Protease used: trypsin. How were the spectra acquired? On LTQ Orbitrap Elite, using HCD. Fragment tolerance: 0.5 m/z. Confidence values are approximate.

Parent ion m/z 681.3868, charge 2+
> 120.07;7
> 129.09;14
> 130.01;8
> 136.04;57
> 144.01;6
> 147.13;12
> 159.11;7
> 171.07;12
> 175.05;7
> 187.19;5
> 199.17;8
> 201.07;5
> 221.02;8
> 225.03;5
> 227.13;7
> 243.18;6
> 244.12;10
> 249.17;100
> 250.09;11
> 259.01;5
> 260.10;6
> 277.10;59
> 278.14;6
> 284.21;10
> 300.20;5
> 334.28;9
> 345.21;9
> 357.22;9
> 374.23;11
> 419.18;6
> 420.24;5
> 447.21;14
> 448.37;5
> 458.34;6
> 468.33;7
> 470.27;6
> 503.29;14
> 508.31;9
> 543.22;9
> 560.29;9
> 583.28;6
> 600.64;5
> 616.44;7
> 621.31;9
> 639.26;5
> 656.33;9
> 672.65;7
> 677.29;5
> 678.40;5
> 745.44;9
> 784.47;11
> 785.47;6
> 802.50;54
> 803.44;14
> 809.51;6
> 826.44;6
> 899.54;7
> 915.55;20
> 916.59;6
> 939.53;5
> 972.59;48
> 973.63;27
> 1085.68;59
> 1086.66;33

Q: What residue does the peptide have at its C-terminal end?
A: K, that is, lysine.

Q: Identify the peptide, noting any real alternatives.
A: YILGLGEIENIK (confidence 0.99)

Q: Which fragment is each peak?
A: [(129.09, "y1-H2O"), (147.13, "y1"), (243.18, "y2-NH3"), (249.17, "a2"), (277.10, "b2"), (357.22, "y3-NH3"), (374.23, "y3"), (447.21, "b4"), (448.37, "b4 13C"), (458.34, "y8++"), (503.29, "y4"), (560.29, "b5"), (616.44, "y5"), (745.44, "y6"), (784.47, "y7-H2O"), (802.50, "y7"), (803.44, "y7 13C"), (915.55, "y8"), (916.59, "y8 13C"), (972.59, "y9"), (973.63, "y9 13C"), (1085.68, "y10"), (1086.66, "y10 13C")]

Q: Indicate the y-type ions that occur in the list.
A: y1, y3, y4, y5, y6, y7, y8, y9 and y10.

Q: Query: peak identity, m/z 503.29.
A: The ion at m/z 503.29 is y4, corresponding to the last 4 residues (ENIK), charge 1+.

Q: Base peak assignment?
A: The signal at m/z 249.17 is annotated a2: the first 2 residues (YI), charge 1+, minus CO.